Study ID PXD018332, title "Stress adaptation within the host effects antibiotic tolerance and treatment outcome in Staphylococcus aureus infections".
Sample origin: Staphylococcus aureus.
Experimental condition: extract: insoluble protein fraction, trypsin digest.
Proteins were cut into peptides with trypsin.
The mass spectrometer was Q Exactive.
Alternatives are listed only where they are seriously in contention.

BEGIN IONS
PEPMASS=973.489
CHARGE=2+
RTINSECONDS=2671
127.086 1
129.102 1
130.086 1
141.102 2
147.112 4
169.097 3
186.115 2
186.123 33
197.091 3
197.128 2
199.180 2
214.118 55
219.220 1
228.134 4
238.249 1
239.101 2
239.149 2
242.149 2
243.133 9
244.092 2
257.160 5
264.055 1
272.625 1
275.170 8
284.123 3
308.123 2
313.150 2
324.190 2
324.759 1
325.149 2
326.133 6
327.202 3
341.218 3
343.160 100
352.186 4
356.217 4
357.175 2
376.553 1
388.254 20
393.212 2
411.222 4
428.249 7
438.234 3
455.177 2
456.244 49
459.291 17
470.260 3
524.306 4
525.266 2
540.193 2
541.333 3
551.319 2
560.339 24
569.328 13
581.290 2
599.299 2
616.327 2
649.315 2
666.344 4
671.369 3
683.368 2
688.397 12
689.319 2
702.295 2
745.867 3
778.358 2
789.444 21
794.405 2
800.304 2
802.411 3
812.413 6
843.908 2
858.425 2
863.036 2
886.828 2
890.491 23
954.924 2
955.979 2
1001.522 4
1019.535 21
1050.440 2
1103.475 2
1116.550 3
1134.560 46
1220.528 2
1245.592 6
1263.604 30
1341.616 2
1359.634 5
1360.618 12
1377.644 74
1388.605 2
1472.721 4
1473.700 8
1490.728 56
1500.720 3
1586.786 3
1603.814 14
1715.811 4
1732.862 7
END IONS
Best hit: NVEILNEDETTQTALQK (99%)
Modifications: none
Formula: C81H136N22O33
Calculated mass: 1944.9640 Da
Matched intensity: 88%
From protein: Large ribosomal subunit protein bL17 (rplQ, Q99S46)
Ion assignments:
ion	m/z
y1-H2O	129.102
y1-NH3	130.086
y1	147.112
a2	186.123
b2-NH3	197.091
b2	214.118
int(LN)	228.134
int(LQ)	242.149
int(EI)	243.133
int(NE)	244.092
y2-H2O	257.160
y2	275.170
b3-H2O	325.149
b3-NH3	326.133
int(ILN)	341.218
b3	343.160
int(EIL)	356.217
int(LNE)	357.175
y3	388.254
a4	428.249
b4-H2O	438.234
b4	456.244
y4	459.291
int(EILN)	470.260
a5	541.333
b5-H2O	551.319
y5	560.339
b5	569.328
b6-NH3	666.344
y6-NH3	671.369
b6	683.368
y6	688.397
y13++	745.867
y7	789.444
b7-H2O	794.405
y14++	802.411
b7	812.413
y15-NH3++	858.425
y8	890.491
y9-H2O	1001.522
y9	1019.535
y10-H2O	1116.550
y10	1134.560
y11-H2O	1245.592
y11	1263.604
y12-H2O	1359.634
y12-NH3	1360.618
y12	1377.644
y13-H2O	1472.721
y13-NH3	1473.700
y13	1490.728
y14-NH3	1586.786
y14	1603.814
y15	1732.862